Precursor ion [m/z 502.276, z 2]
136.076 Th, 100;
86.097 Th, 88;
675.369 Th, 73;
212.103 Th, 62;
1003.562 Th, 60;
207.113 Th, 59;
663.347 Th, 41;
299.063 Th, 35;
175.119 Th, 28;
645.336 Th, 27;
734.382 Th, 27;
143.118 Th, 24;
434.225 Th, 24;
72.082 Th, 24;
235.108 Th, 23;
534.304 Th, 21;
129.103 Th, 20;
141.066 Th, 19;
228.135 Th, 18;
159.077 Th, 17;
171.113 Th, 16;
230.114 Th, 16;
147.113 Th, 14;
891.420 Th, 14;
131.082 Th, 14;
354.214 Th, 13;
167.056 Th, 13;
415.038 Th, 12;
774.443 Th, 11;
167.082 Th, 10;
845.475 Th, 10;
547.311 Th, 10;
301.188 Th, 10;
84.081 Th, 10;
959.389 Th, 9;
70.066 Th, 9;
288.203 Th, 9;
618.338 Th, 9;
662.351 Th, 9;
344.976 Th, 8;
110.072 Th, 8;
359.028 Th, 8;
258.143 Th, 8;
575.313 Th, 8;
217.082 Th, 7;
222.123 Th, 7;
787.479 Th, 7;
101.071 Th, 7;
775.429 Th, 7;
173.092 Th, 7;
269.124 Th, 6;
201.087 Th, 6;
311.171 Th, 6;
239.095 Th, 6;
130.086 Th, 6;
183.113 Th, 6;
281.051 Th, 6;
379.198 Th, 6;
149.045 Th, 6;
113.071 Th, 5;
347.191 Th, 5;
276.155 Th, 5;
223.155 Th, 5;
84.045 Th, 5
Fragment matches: y1 +K 147.113, y2 +E 276.155, y3 +A 347.191, y4 +S 434.225, y5 +I 547.311, y6 +A 618.338, y7 +G 675.369, y8 +V 774.443, y9 +A 845.475, b2 +GT 159.077, b3 +A 230.114, y1-H2O 129.103, y1-NH3 130.086, y2-H2O 258.143, b2-H2O 141.066, b3-H2O 212.103, b4-H2O 311.171, a2 131.082, internal AVG 228.135, imm(V) 72.082, imm(E-H2O) 84.045, imm(K-NH3) 84.081, imm(L/I) 86.097
Possible sequences:
- GTAVGAISAEK: 99%
PTMs: none | Monoisotopic mass: 1002.5346 Da | Share of listed intensity explained: 41% | Backbone bonds with an ion: 9 of 10 | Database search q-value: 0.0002 | Protein: Uncharacterized protein (SMACR_01372, A0A8S8ZR25) | Species: Sordaria macrospora | Precursor neutral mass: 1002.537 Da | Stretches of unproven order: G1-T2

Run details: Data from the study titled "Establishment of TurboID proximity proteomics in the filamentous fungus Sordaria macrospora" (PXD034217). Sample species: Sordaria macrospora. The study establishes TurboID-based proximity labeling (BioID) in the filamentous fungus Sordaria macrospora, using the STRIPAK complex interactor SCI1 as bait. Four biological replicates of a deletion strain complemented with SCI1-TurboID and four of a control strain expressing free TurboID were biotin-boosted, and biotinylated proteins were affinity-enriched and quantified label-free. Recorded for this sample: material: mycelium; medium: Sordaria Westergaard's medium with 50 nM biotin and 40 mg/L arginine; time: 4 days growth; treatment: biotin boost 10 µM, 30 min; extract: biotin affinity purification (Strep-Tactin). Proteins were proteolysed with trypsin. These spectra were measured on Q Exactive HF. Peaks come from MaxQuant's processed lists, in which most multiply charged fragments are given as 1+.